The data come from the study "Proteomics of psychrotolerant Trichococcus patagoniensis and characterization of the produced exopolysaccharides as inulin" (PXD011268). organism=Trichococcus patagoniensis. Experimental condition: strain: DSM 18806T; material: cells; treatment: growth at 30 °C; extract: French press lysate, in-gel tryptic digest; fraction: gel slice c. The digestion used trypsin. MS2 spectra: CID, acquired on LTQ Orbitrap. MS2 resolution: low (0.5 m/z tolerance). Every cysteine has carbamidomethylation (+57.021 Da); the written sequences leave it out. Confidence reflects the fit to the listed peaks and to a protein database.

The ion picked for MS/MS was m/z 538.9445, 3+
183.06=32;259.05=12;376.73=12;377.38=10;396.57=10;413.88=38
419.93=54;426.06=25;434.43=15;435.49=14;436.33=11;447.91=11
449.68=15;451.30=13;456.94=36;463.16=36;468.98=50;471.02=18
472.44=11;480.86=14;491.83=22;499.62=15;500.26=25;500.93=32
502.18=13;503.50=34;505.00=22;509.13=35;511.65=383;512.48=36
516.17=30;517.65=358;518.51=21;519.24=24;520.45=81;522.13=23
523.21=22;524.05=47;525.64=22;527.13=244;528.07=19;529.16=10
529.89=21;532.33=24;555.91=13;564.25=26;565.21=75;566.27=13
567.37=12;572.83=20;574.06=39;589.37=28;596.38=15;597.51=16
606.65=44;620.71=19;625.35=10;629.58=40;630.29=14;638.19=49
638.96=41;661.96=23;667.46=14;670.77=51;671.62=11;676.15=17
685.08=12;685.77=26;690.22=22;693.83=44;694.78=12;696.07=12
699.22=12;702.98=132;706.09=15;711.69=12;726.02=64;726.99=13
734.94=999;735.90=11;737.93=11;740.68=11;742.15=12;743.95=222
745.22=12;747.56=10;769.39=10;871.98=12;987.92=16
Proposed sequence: (pyro)-QVEEEM(ox)KDRPVKK
Estimated probability: 99%
Formula: C68H115N19O24S; Calculated monoisotopic mass: 1613.8083 Da; Intensity explained: 29%; Bond coverage: 4 of 12; Protein's organism: Trichococcus patagoniensis; Measured neutral mass: 1613.812 Da; Stretches of unproven order: Q1-V2, E5-V11
Annotation: 734.94 (b12++) | 702.98 (y11++) | 670.77 (b11++) | 574.06 (y9++) | 183.06 (a2+)